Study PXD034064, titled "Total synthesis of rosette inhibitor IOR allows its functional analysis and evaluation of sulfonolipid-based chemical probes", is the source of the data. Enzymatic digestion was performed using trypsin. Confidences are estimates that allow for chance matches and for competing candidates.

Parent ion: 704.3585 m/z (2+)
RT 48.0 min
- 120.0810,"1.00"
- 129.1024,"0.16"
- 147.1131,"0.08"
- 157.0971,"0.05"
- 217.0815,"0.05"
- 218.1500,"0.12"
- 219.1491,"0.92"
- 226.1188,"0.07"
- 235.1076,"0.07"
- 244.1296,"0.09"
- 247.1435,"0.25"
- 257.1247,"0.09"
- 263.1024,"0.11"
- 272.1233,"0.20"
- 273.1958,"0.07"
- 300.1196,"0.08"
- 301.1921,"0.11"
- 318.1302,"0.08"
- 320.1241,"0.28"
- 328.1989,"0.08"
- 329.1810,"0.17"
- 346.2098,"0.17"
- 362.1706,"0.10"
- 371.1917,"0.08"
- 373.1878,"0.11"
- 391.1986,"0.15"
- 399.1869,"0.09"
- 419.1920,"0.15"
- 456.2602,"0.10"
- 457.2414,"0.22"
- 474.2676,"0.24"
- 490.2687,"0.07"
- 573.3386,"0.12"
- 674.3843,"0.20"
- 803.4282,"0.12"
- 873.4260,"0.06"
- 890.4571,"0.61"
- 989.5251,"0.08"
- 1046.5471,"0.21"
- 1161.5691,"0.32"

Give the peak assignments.
147.1131 = y1; 218.1500 = y2; 346.2098 = y3; 474.2676 = y4; 573.3386 = y5; 674.3843 = y6; 803.4282 = y7; 890.4571 = y8; 989.5251 = y9; 1046.5471 = y10; 1161.5691 = y11; 247.1435 = b2; 362.1706 = b3; 419.1920 = b4; 129.1024 = y1-H2O; 328.1989 = y3-H2O; 329.1810 = y3-NH3; 456.2602 = y4-H2O; 457.2414 = y4-NH3; 873.4260 = y8-NH3; 219.1491 = a2; 391.1986 = a4; 157.0971 = int. GV; 217.0815 = int. SE; 226.1188 = int. GVS-H2O; 235.1076 = int. FD-CO; 244.1296 = int. GVS; 257.1247 = int. QQ; 263.1024 = int. FD; 272.1233 = int. DGV; 300.1196 = int. SET-H2O; 318.1302 = int. SET; 320.1241 = int. FDG; 120.0810 = imm(F)

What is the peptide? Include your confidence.
1. VFDGVSETVQQAK: firm

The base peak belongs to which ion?
Assignment for m/z 120.0810: imm(F), i.e. the immonium ion of phenylalanine.

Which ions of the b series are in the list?
b2, b3 and b4.